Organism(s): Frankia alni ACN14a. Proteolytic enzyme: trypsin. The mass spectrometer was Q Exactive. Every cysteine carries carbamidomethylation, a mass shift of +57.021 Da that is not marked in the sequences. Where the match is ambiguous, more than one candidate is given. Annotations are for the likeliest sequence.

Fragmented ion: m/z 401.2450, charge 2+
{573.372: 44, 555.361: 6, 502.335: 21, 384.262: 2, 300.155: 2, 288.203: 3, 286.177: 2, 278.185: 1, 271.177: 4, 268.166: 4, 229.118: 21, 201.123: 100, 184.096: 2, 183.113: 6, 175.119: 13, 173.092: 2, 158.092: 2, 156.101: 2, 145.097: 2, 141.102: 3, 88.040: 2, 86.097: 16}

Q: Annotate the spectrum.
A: y1 +R at 175.119, y2 +L at 288.203, y4 +TL at 502.335, y5 +A at 573.372, b2 +DL at 229.118, b3 +A at 300.155, y1-NH3 at 158.092, y2-NH3 at 271.177, y3-NH3 at 384.262, y5-H2O at 555.361, y5-H2O^2 at 278.185, a1 at 88.040, a2 at 201.123, internal AT-CO at 145.097, internal AT at 173.092, internal LAT-H2O at 268.166, internal LAT at 286.177, imm L/I at 86.097

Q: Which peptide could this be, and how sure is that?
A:
1. DLATLLR, good, 95%

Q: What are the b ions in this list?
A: b2 and b3.

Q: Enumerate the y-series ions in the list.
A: y1, y2, y4 and y5.

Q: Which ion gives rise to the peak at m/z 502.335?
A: The ion observed at m/z 502.335 is y4. It represents the last 4 residues (TLLR), charge 1+.